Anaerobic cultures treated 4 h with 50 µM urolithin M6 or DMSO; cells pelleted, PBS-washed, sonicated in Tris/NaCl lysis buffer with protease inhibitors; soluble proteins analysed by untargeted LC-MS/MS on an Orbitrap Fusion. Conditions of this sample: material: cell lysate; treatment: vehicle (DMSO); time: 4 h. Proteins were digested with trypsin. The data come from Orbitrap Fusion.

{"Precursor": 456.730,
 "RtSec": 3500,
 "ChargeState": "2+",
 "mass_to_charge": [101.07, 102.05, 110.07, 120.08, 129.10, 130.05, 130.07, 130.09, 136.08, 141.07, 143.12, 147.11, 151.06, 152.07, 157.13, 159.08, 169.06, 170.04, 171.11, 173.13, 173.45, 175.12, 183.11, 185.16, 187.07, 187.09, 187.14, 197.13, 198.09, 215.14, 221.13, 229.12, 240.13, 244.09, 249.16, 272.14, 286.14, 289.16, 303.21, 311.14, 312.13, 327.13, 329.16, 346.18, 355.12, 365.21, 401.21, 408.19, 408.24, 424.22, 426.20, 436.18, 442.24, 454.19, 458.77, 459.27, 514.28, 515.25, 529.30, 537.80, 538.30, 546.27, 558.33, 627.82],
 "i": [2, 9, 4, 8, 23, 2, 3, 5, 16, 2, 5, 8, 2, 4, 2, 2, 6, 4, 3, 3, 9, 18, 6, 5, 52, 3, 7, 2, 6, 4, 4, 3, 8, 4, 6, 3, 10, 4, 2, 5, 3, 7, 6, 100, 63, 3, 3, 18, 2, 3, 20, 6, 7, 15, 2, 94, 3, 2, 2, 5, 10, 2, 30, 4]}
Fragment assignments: 346.18 y3, 459.27 y4, 355.12 b4, 187.07 int GE, 558.33 y5, 426.20 a5, 175.12 y1, 454.19 b5, 286.14 int GEV, 102.05 immonium E, 327.13 a4, 442.24 y4-NH3, 198.09 a3, 329.16 y3-NH3, 169.06 b2, 436.18 b5-H2O, 143.12 int IG-CO, 244.09 int GGE, 289.16 y2, 401.21 y8^2, 171.11 int IG, 272.14 y2-NH3, 229.12 int EV, 141.07 a2, 159.08 int GE-CO, 101.07 immonium Q
Best hit: [Gln->pyro-Glu]-QGGEVIGNR, probability 0.99
Modifications: cyclisation to pyroglutamate on the N-terminus
Elemental formula: C37H61N13O14
Monoisotopic mass: 911.4461 Da
Share of listed intensity explained: 70%
Backbone bonds with an ion: 7 of 8
Precursor neutral mass: 911.445 Da